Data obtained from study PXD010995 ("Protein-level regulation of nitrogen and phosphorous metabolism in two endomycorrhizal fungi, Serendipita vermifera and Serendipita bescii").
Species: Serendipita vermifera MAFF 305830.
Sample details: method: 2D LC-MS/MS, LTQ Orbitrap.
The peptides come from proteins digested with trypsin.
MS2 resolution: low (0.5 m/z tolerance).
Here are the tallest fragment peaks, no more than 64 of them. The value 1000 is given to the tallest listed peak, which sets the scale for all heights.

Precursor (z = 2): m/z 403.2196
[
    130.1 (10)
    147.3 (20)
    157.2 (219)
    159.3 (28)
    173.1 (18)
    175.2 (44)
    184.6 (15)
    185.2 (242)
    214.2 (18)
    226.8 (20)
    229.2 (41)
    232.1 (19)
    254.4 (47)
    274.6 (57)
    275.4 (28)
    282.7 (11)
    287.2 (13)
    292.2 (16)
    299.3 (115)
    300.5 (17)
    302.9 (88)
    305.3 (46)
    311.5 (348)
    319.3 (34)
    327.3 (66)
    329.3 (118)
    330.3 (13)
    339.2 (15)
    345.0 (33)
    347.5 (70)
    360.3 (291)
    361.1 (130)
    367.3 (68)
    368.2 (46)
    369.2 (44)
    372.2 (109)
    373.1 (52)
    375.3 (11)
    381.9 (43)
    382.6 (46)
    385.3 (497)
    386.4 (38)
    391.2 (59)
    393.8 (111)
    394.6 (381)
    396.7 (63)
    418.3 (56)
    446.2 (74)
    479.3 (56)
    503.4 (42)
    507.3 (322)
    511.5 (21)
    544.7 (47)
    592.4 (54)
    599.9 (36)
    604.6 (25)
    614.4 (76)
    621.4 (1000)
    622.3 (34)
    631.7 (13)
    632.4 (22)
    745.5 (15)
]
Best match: AINFGQR
Assignment confidence: high, 99%
Modifications: none | Elemental formula: C35H56N12O10 | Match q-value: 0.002 | Species: Serendipita vermifera | Measured neutral mass: 804.425 Da
Interpreted peaks: 175.2: y1+ +R; 360.3: y3+ +GQ; 507.3: y4+ +F; 621.4: y5+ +N; 311.5: y5++; 185.2: b2+ +AI; 299.3: b3+ +N; 503.4: b5+ +FG; 614.4: b6-NH3+; 418.3: a4+; 157.2: a2+ or y1-H2O+; 394.6: precursor-H2O++; 622.3: y5+ M+1